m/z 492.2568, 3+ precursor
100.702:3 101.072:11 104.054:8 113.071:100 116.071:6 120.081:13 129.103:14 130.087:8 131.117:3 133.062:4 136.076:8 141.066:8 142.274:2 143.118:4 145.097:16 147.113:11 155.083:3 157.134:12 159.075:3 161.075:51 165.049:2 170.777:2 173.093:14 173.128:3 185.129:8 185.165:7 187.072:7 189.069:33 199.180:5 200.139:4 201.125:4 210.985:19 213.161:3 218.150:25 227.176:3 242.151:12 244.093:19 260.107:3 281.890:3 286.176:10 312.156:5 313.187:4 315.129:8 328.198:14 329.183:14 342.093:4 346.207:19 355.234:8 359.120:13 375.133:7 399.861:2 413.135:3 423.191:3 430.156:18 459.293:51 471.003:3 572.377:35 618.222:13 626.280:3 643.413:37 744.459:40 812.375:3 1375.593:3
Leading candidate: GMADQDITAILQAK (confident, 99%)
Modifications: none; Precursor error: -0.8 ppm; Share of listed intensity explained: 72%; Bonds covered: 11 of 13; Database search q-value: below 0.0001; Source protein: Trehalose-6-phosphate hydrolase (treA, P39795); Position in protein: 399-412; Order not shown by the fragments: G1-M2, Q5-D6
Annotation: 101.07 Q immonium, 104.05 M immonium, 129.10 y1-H2O, 130.09 y1-NH3, 145.10 int. TA-CO, 147.11 y1, 155.08 int. TA-H2O, 157.13 int. AI-CO, 159.08 int. AD-CO, 161.08 a2, 173.09 int. TA, 185.13 int. AI, 187.07 int. AD, 189.07 b2, 199.18 int. IL-CO, 200.14 y2-H2O, 201.13 y2-NH3, 218.15 y2, 227.18 int. IL, 242.15 int. LQ, 244.09 int. DQ, 260.11 b3, 286.18 int. ITA, 313.19 int. LQA, 315.13 int. ADQ, 328.20 y3-H2O, 329.18 y3-NH3, 346.21 y3, 355.23 int. ILQ, 359.12 int. DQD, 375.13 b4, 430.16 int. ADQD, 459.29 y4, 572.38 y5, 618.22 b6, 643.41 y6, 744.46 y7

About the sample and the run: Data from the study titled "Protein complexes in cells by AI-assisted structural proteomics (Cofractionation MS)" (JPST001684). The sample was obtained from Bacillus subtilis subsp. subtilis str. 168. Sample conditions: strain: 168. Protease used: trypsin. For these measurements the instrument was Q Exactive.